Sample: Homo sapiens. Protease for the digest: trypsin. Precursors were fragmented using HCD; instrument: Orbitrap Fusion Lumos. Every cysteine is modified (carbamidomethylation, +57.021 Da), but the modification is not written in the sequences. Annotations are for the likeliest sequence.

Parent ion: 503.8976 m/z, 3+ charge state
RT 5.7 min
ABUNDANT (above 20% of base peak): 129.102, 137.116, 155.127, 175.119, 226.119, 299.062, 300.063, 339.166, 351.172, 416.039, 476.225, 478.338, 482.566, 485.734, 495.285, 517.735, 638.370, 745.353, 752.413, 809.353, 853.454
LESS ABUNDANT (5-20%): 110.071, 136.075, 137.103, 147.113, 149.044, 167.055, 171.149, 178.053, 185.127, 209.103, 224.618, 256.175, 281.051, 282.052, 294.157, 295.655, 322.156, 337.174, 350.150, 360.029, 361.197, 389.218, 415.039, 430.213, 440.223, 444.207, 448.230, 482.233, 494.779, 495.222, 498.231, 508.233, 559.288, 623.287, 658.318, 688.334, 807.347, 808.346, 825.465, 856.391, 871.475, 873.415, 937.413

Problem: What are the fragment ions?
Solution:
immonium H 110.071
immonium Y 136.075
y1 185.127
b3 339.166
b6++ 351.172
GR(+10)H internal 361.197
b8++ 444.207
a4 448.230
b4 476.225
prec-CH4SO+++ 482.566
y8-CH4SO++ 485.734
y3 495.222
prec-NH3+++ 498.231
b9++ 508.233
y8++ 517.735
y4-CH4SO 559.288
y4 623.287
y5-CH4SO 688.334
y6-CH4SO 745.353
y6 809.353
y7-CH4SO 873.415
y7 937.413

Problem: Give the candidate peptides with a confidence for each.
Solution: DGR(+10)HPQGEQM(ox)YR(+10) (prob. 99%)

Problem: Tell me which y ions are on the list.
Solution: y1, y3, y4, y6, y7 and y8.